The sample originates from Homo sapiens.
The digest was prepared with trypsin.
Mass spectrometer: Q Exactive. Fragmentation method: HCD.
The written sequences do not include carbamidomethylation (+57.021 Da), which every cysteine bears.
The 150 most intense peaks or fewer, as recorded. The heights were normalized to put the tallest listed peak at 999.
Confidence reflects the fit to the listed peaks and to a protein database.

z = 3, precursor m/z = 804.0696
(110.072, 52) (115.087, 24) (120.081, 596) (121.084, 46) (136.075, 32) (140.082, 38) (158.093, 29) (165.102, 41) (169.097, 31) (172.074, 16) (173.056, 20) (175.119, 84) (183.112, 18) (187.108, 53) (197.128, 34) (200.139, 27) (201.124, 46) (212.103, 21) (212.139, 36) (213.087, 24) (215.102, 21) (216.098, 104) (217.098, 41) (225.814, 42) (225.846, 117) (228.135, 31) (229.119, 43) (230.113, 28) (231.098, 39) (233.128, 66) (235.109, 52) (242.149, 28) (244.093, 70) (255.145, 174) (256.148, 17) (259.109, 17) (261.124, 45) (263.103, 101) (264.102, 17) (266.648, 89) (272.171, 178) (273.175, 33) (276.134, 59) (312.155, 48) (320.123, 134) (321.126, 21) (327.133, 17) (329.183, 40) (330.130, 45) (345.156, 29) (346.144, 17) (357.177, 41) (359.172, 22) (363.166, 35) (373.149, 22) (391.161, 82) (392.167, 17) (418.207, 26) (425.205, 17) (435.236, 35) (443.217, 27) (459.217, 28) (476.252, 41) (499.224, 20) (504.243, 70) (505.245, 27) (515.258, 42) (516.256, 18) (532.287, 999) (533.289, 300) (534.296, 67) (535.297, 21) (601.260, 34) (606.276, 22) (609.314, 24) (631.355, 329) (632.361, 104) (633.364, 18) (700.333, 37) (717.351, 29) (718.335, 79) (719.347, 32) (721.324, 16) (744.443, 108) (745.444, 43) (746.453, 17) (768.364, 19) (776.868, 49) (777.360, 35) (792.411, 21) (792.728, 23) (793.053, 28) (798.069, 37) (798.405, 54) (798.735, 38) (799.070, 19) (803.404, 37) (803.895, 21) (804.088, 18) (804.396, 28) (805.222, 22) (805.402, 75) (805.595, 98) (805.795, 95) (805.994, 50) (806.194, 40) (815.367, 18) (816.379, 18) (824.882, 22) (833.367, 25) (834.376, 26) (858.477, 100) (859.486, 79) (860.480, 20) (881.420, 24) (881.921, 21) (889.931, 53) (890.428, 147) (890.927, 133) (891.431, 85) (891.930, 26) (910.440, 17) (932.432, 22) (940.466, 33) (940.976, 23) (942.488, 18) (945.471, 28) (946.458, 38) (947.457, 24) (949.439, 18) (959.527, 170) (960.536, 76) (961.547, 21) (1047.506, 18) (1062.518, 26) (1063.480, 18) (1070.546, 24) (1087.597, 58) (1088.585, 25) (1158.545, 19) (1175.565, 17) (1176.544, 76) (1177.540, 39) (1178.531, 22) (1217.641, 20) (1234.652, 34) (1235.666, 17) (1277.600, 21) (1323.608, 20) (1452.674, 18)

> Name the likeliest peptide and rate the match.
FDGALN[+0.9840]VDLTEFQTNLVPYPR (probable)

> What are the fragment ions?
532.287: y4, 120.081: Imm-F, 631.355: y5, 533.289: y4 M+1, 272.171: y2, 255.145: y2-NH3, 959.527: y8, 320.123: b3, 744.443: y6, 216.098: int TN, 632.361: y5 M+1, 263.103: b2, 858.477: y7, 266.648: y4++, 175.119: y1, 391.161: b4, 859.486: y7 M+1, 718.335: b7, 960.536: y8 M+1, 1176.544: b11, 504.243: b5, 244.093: int DGA, 534.296: y4 M+2, 233.128: int PY-CO, 276.134: int FQ, 1087.597: y9, 798.405: p-H2O+++ M+1, 187.108: int N[+0.9840]V-CO, 235.109: a2, 121.084: Imm-F M+1, 201.124: int LN[+0.9840]-CO, 330.130: int N[+0.9840]VD, 261.124: int PY, 229.119: int LN[+0.9840], 745.444: y6 M+1, 515.258: y4-NH3, 476.252: a5, 357.177: int DGAL, 329.183: int TNL, 231.098: int TE, 1177.540: b11 M+1, 946.458: b9, 798.735: p-H2O+++ M+2, 798.069: p-H2O+++, 700.333: b7-H2O, 363.166: a4, 435.236: y3, 601.260: b6-H2O, 197.128: int VP, 1234.652: y10, 273.175: y2 M+1, 136.075: Imm-Y, 228.135: int NL, 158.093: y1-NH3, 242.149: int GAL, 230.113: int QT, 945.471: y16-NH3++, 505.245: b5 M+1, 200.139: int NL-CO, 834.376: b8 M+1, 418.207: y3-NH3, 833.367: b8, 947.457: b9 M+1, 213.087: int TE-H2O, 609.314: y10-NH3++, 1070.546: y9-NH3, 373.149: b4-H2O, 535.297: y4 M+3, 212.103: int QT-H2O, 321.126: b3 M+1, 961.547: y8 M+2, 215.102: int N[+0.9840]V, 1217.641: y10-NH3, 173.056: int DG, 1323.608: b12, 799.070: p-H2O+++ M+3, 1158.545: b11-H2O, 942.488: y8-NH3, 1047.506: b10, 516.256: y4-NH3 M+1, 633.364: y5 M+2, 815.367: b8-H2O, 392.167: b4 M+1, 256.148: y2-NH3 M+1, 1235.666: y10 M+1, 746.453: y6 M+2

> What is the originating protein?
Tubulin alpha-1A chain (TUBA1A, Q71U36), residues 244 to 264; it is shared, with other genes numbering 6.

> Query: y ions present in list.
y1, y2, y3, y4, y5, y6, y7, y8, y9 and y10.